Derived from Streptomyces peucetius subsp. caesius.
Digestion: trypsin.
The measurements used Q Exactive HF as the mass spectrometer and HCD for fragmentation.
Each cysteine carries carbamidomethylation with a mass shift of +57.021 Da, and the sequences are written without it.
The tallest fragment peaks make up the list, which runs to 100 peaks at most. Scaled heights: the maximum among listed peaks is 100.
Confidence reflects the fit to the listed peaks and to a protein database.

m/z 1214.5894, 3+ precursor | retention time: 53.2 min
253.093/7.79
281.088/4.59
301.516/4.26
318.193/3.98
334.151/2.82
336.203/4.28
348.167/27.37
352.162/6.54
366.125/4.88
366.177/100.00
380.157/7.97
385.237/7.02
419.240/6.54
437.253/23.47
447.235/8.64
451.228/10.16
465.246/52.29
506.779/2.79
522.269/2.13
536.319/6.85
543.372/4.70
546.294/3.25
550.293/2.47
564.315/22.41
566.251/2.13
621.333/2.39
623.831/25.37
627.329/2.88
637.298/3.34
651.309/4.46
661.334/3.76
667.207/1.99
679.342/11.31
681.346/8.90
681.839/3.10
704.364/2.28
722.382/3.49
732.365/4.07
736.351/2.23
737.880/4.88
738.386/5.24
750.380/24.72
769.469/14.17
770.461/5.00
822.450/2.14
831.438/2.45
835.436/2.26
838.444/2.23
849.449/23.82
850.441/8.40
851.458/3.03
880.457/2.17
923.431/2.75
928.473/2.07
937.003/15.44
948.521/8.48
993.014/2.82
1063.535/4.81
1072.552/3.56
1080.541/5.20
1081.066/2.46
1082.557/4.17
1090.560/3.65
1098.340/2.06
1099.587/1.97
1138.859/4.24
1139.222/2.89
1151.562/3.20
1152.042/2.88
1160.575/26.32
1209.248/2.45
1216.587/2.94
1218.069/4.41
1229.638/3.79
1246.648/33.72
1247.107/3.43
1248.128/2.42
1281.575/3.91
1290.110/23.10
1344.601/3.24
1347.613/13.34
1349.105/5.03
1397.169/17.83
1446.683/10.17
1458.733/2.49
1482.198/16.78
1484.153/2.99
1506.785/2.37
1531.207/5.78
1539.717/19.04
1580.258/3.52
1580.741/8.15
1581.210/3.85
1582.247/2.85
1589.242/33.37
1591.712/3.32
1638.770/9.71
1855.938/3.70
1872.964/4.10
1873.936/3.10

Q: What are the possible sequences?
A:
1. LDHVVDAVVDSGDCGTEPTTVIDFSGGEPEIVRR	high

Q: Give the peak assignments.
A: 253.093 = internal-DH | 336.203 = internal-HVV | 348.167 = b3-H2O | 352.162 = internal-DHV | 366.177 = b3 | 385.237 = y6++ | 437.253 = a4 | 447.235 = b4-H2O | 451.228 = internal-DHVV | 465.246 = b4 | 506.779 = y9++ | 536.319 = a5 | 543.372 = y4 | 546.294 = b5-H2O | 550.293 = y10++ | 564.315 = b5 | 623.831 = y11++ | 661.334 = b6-H2O | 679.342 = b6 | 681.346 = y12++ | 722.382 = a7 | 732.365 = b7-H2O | 737.880 = y13++ | 738.386 = y13++ isotope | 750.380 = b7 | 769.469 = y6 | 831.438 = b8-H2O | 849.449 = b8 | 928.473 = y17-NH3++ | 937.003 = y17++ | 948.521 = b9 | 993.014 = y18-NH3++ | 1063.535 = b10 | 1080.541 = y20++ | 1082.557 = y10-NH3 | 1099.587 = y10 | 1151.562 = y21-H2O++ | 1152.042 = y21-NH3++ | 1160.575 = y21++ | 1218.069 = y22++ | 1229.638 = y11-NH3 | 1246.648 = y11 | 1281.575 = y24-NH3++ | 1290.110 = y24++ | 1347.613 = y25++ | 1397.169 = y26++ | 1446.683 = y27++ | 1482.198 = y28++ | 1531.207 = y29-NH3++ | 1539.717 = y29++ | 1580.258 = y30-H2O++ | 1580.741 = y30-NH3++ | 1589.242 = y30++ | 1638.770 = y31++ | 1855.938 = y17-NH3 | 1872.964 = y17

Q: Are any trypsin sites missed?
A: 1, on the C-terminal side of R33.

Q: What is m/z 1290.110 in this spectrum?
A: Peak m/z 1290.110 -> y24++: the last 24 residues (SGDCGTEPTTVIDFSGGEPEIVRR), charge 2+.

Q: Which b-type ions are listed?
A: b3, b4, b5, b6, b7, b8, b9 and b10.